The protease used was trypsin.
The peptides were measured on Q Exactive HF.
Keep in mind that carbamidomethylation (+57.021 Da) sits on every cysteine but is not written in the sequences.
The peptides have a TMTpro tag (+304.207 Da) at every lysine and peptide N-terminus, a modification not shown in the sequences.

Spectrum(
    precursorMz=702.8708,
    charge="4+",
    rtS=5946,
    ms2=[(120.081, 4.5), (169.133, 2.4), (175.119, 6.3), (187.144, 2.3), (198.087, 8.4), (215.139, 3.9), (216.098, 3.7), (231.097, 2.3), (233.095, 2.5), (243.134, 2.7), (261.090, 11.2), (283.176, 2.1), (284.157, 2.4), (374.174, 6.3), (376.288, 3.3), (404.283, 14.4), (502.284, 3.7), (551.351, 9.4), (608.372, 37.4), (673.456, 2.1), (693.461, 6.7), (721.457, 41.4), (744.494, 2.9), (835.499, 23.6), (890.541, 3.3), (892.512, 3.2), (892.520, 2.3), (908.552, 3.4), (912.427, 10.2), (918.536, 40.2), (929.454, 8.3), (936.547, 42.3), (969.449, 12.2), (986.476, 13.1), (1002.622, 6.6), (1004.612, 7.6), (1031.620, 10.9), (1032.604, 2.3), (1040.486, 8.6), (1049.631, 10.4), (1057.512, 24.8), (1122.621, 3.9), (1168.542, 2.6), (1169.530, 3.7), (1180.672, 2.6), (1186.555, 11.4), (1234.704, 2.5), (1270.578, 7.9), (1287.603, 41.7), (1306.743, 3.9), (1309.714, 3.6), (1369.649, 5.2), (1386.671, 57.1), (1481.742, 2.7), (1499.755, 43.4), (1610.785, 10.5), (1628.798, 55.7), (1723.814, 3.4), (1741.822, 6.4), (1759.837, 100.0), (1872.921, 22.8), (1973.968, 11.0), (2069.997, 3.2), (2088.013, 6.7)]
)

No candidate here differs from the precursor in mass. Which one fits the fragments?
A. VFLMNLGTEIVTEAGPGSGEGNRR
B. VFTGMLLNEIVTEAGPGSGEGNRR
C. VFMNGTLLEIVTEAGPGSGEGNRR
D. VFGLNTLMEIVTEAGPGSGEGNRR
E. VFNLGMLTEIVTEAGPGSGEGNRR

D, namely VFGLNTLMEIVTEAGPGSGEGNRR.

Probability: 0.99
Explained peaks: 175.12 is y1, 502.28 is y4, 929.45 is y9, 986.48 is y10, 1057.51 is y11, 1186.56 is y12, 1287.60 is y13, 1386.67 is y14, 1499.76 is y15, 1628.80 is y16, 1759.84 is y17, 1872.92 is y18, 1973.97 is y19, 2088.01 is y20, 404.28 is b1, 551.35 is b2, 608.37 is b3, 721.46 is b4, 835.50 is b5, 936.55 is b6, 1049.63 is b7, 1180.67 is b8, 1309.71 is b9, 243.13 is y4-NH3^2+, 912.43 is y9-NH3, 969.45 is y10-NH3, 1040.49 is y11-NH3, 1168.54 is y12-H2O, 1169.53 is y12-NH3, 1270.58 is y13-NH3, 1369.65 is y14-NH3, 1481.74 is y15-H2O, 1610.79 is y16-H2O, 1741.82 is y17-H2O, 2070.00 is y20-H2O, 918.54 is b6-H2O, 1031.62 is b7-H2O, 1032.60 is b7-NH3, 376.29 is a1, 693.46 is a4, 908.55 is a6, 187.14 is internal TL-CO, 198.09 is internal NT-H2O, 215.14 is internal TL, 216.10 is internal NT, 231.10 is internal TE, 233.10 is internal ME-CO, 261.09 is internal ME, 374.17 is internal LME, 120.08 is F immonium